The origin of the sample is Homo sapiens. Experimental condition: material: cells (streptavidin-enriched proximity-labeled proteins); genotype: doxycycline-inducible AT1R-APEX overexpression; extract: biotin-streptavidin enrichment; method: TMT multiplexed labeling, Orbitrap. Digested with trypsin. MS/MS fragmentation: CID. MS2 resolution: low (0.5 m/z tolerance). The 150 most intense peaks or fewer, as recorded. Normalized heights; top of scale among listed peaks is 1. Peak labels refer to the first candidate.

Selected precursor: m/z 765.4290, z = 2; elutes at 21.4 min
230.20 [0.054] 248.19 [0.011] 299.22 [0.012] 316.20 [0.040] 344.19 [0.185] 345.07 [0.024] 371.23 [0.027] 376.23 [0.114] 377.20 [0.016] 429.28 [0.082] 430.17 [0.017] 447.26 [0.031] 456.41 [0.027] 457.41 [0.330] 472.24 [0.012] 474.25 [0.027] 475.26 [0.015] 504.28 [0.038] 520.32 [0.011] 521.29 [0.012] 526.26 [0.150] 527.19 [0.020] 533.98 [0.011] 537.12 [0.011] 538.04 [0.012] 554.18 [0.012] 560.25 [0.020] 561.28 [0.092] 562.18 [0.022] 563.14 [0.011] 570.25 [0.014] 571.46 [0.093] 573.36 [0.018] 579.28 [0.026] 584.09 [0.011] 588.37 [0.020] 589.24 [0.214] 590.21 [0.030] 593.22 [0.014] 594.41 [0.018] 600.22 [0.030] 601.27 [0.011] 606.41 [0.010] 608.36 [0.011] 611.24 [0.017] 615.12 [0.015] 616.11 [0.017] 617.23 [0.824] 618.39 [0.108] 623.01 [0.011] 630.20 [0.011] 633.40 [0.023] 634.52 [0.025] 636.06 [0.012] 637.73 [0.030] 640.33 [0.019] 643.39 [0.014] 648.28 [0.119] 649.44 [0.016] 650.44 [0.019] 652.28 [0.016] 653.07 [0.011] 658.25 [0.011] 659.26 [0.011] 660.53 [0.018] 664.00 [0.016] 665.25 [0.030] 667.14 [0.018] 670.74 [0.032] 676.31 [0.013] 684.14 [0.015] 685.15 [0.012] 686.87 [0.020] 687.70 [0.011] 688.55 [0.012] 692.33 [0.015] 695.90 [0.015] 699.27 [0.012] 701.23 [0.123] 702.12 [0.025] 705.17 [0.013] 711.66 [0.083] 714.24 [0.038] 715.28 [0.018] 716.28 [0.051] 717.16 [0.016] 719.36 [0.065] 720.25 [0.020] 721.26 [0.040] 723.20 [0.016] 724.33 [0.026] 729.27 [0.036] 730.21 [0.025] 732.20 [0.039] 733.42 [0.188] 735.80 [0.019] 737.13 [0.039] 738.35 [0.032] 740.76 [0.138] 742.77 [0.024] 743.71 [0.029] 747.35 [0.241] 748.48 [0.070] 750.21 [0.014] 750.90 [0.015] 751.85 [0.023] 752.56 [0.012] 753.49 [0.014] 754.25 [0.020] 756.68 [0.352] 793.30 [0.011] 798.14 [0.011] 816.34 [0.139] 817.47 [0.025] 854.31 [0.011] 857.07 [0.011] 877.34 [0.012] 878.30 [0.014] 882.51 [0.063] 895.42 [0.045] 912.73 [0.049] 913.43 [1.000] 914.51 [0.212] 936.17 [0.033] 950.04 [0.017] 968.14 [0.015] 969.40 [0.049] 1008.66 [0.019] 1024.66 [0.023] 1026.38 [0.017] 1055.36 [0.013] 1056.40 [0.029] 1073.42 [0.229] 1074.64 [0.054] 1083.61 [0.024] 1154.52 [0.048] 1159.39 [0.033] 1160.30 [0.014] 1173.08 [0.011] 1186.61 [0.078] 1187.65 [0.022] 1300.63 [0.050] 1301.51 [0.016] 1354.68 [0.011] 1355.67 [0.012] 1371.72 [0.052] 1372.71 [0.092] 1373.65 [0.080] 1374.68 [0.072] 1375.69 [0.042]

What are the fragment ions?
ion	m/z
a1	316.20
b1	344.19
y1	376.23
y1 isotope	377.20
a2 or y2-H2O	429.28
y2	447.26
y8²⁺ or b2	457.41
y3	504.28
y4	561.28
y4 isotope	562.18
a3	589.24
b3-NH3	600.22
b3-NH3 isotope	601.27
b3	617.23
b3 isotope	618.39
y5	648.28
y5 isotope	649.44
b4	714.24
b4 isotope	715.28
y6	719.36
y6 isotope	720.25
p-H2O²⁺	756.68
y7	816.34
y7 isotope	817.47
b6	882.51
y8-H2O	895.42
y8	913.43
y8 isotope	914.51
b7	969.40
y9-NH3	1056.40
y9	1073.42
b9	1083.61
b10	1154.52
y10	1186.61
y10 isotope	1187.65

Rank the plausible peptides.
(+229.16)-NLC(+57.02)PPASGGAK(+229.16) [0.99]

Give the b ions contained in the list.
b1, b3, b4, b6, b7, b9 and b10.

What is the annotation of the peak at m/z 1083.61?
m/z 1083.61 is identified as b9, representing the first 9 residues (NLCPPASGG), charge 1+.

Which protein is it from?
Plexin-A2 (PLXNA2, O75051), residues 1168 to 1178.

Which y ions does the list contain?
y1, y2, y3, y4, y5, y6, y7, y8, y9 and y10.